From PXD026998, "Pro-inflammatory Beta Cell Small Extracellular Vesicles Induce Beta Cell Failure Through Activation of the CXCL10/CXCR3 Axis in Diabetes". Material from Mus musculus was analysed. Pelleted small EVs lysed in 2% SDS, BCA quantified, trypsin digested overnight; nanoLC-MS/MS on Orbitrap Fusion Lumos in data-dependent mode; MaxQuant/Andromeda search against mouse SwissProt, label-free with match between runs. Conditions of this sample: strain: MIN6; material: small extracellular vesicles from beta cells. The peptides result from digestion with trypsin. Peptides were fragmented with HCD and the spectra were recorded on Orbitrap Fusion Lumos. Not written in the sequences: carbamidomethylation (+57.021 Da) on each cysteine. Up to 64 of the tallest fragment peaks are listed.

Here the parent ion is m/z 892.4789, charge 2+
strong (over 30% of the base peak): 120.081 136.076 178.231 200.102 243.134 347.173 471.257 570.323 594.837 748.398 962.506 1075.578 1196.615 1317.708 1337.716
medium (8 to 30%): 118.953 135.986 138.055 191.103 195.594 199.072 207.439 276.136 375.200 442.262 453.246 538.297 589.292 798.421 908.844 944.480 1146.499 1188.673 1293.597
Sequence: VGATAAVYSAAILEYLTA
Match probability: 90%
Elemental formula: C82H130N18O26; Precursor mass error: +1.6 ppm; Intensity explained: 43%; Bonds covered: 7 of 17
Explained peaks: {"191.103": "y2", "471.257": "b6", "570.323": "b7", "962.506": "b11", "1075.578": "b12", "1188.673": "b13", "1317.708": "b14", "1196.615": "y11-H2O", "453.246": "b6-H2O", "944.480": "b11-H2O", "243.134": "internal LE", "136.076": "immonium Y"}